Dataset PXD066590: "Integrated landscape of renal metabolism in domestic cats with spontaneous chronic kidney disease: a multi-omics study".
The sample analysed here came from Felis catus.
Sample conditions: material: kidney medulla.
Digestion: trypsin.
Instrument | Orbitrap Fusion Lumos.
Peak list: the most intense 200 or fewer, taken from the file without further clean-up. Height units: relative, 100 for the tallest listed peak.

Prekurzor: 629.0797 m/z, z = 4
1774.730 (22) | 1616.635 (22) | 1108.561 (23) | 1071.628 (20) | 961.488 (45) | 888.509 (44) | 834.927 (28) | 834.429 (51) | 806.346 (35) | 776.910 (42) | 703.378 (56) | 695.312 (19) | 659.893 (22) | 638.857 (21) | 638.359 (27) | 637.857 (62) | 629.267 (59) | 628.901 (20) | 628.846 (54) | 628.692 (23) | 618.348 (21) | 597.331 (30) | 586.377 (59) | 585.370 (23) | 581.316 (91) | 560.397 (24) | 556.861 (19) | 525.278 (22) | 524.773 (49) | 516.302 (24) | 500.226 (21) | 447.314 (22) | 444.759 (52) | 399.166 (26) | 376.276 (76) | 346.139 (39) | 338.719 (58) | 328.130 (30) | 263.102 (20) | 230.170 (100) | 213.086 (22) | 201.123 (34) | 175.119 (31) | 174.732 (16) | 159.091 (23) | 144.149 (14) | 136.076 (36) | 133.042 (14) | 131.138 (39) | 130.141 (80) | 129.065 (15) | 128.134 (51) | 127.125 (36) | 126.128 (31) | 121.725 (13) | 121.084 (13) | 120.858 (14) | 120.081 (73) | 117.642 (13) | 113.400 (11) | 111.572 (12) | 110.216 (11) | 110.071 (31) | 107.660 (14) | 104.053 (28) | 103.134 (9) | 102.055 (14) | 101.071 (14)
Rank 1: DLK[+229.1629]MEDFMLLC[+57.0215]PDGSRK[+229.1629]
Probability: 99%
PTMs: a TMT 6/10/11-plex tag on K3, carbamidomethylation on C11 and a TMT 6/10/11-plex tag on K17
Elemental formula: C103[13C]8H183N25[15N]2O32S3
Calculated monoisotopic mass: 2512.2894 Da
Error: +0.1 ppm
Explained intensity: 63%
Bonds covered: 10 of 16
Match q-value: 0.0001
Protein: Serotransferrin (TF, A0ABI7XZV6)
Protein positions: 582-598
Organism: Felis catus
Measured neutral mass: 2512.290 Da
Identified fragments:
230.170: whole tag
581.316: y8++
130.141: reporter ion
376.276: y1
120.081: imm. F
637.857: y9++
586.377: b3
338.719: y4++
703.378: y10++
444.759: y6++
834.429: y12++
128.134: reporter ion
524.773: y7++
961.488: b6
888.509: y6
776.910: y11++
131.138: reporter ion
127.125: reporter ion
201.123: a2
126.128: reporter ion
834.927: y12++ iso1
104.053: imm. M
638.359: y9++ iso1
1108.561: b7
525.278: y7++ iso1
213.086: internal-PD
638.857: y9++ iso2
618.348: internal-K[+229.1629]ME
263.102: internal-DF
133.042: imm. C(cam)
102.055: imm. E
121.084: imm. F iso1